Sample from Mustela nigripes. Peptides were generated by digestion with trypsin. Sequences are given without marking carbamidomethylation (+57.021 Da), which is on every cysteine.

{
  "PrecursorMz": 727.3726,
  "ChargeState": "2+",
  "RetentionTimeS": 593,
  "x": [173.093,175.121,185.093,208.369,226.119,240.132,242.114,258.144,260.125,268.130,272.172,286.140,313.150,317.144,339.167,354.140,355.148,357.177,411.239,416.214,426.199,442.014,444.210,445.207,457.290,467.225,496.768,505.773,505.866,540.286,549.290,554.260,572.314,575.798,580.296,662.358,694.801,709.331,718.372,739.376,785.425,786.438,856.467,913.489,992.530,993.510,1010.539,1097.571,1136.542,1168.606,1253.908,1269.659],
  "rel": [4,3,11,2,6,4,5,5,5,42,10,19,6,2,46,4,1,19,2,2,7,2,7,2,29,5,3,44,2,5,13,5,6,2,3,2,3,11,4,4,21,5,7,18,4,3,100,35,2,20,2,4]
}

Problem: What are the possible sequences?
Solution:
* (ac)-AATASPGAGGVDGKPR | 99%

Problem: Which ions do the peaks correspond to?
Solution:
175.121	y1
272.172	y2
457.290	y4
572.314	y5
785.425	y8
856.467	y9
913.489	y10
1010.539	y11
505.773	y11^2
1097.571	y12
549.290	y12^2
1168.606	y13
1269.659	y14
185.093	b2
286.140	b3
357.177	b4
444.210	b5
992.530	y11-H2O
993.510	y11-NH3
496.768	y11-H2O^2
540.286	y12-H2O^2
575.798	y13-H2O^2
268.130	b3-H2O
339.167	b4-H2O
426.199	b5-H2O
258.144	a3
416.214	a5
718.372	precursor-H2O^2
173.093	int AT
226.119	int PGA
242.114	int SPG
260.125	int TAS
313.150	int ASPG

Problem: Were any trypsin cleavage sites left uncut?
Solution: No missed cleavages.